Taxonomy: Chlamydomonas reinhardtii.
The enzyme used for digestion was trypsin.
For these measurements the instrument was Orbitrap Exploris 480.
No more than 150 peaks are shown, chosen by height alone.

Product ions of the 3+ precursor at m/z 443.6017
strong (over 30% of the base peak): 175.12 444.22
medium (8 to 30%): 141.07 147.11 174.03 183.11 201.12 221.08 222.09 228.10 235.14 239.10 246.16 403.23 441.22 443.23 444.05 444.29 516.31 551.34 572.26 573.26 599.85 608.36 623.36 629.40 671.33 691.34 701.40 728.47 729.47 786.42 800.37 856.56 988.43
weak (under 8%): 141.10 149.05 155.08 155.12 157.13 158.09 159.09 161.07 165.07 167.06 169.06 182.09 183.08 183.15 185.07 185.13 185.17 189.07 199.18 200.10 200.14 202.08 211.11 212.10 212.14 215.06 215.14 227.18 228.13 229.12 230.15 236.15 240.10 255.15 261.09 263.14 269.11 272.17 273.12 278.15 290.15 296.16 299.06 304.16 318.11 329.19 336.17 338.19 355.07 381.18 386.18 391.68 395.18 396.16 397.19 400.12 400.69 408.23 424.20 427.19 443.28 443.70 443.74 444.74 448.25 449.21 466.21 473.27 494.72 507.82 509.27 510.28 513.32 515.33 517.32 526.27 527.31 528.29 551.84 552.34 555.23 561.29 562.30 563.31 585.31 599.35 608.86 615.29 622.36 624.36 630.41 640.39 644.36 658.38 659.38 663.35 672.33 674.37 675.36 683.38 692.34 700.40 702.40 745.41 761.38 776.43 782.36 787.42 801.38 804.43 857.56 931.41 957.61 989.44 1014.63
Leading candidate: INSGTKVILLDR
Estimated probability: 99%
Calculated monoisotopic mass: 1327.7823 Da
Precursor error: +0.7 ppm
Bonds covered: 11 of 11
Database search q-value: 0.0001
Annotation: y1 at 175.12, y5 at 629.40, y6 at 728.47, y4 at 516.31, y10(2+) at 551.34, y6 iso1 at 729.47, y11(2+) at 608.36, y3 at 403.23, y11-NH3(2+) at 599.85, y7 at 856.56, y5 iso1 at 630.41, y11(2+) iso1 at 608.86, a2 at 200.14, y1-NH3 at 158.09, b2 at 228.13, y4 iso1 at 517.32, y10(2+) iso1 at 551.84, y2 at 290.15, y2-NH3 at 273.12, y10(2+) iso2 at 552.34, b7 at 700.40, y7 iso1 at 857.56, y9 at 1014.63, y11-H2O(2+) at 599.35, b2-NH3 at 211.11, y9(2+) at 507.82, y8 at 957.61, b7-NH3 at 683.38